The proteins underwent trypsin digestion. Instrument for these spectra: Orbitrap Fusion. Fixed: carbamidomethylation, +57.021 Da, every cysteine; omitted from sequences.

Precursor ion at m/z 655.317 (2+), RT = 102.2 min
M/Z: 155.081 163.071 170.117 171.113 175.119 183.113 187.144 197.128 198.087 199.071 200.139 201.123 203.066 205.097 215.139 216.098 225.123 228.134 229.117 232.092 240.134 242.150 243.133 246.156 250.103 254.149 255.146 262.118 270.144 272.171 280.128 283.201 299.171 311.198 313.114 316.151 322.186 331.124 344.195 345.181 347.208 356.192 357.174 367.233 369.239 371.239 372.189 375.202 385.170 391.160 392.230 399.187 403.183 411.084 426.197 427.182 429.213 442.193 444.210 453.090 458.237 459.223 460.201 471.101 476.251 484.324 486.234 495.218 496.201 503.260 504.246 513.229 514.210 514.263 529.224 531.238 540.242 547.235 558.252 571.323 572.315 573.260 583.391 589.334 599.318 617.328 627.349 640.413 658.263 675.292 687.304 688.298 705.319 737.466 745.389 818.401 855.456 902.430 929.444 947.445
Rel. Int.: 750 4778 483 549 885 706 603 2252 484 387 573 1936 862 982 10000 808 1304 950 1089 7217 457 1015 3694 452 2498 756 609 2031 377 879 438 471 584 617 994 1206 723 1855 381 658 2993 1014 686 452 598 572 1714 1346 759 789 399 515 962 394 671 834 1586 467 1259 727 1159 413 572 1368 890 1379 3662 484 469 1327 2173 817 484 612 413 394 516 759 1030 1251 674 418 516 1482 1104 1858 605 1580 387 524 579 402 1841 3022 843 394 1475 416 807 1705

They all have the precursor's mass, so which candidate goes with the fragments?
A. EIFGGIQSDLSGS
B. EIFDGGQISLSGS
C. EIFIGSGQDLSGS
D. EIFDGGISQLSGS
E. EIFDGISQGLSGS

Final answer: A, EIFGGIQSDLSGS.

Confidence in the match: very strong
Identified fragments: y2 at 163.071, int. GI at 171.113, int. LS-18 at 183.113, int. QS-18 at 198.087, int. LS at 201.123, int. SD at 203.066, int. FG at 205.097, a2 at 215.139, int. QS at 216.098, b2-18 at 225.123, int. GGI at 228.134, int. DL at 229.117, y3-18 at 232.092, int. IQ at 242.150, b2 at 243.133, y3 at 250.103, int. FGG at 262.118, int. GIQ at 299.171, int. QSD-18 at 313.114, int. SDL at 316.151, int. QSD at 331.124, y4-18 at 345.181, int. GGIQ at 356.192, b3-18 at 372.189, int. IFGG at 375.202, int. SDLS at 403.183, b4-18 at 429.213, int. IQSD at 444.210, y5-18 at 460.201, a5 at 476.251, b5-18 at 486.234, b5 at 504.246, y6-18 at 547.235, a6 at 589.334, b6-18 at 599.318, b6 at 617.328, y7-18 at 675.292, b7 at 745.389, b9-18 at 929.444, b9 at 947.445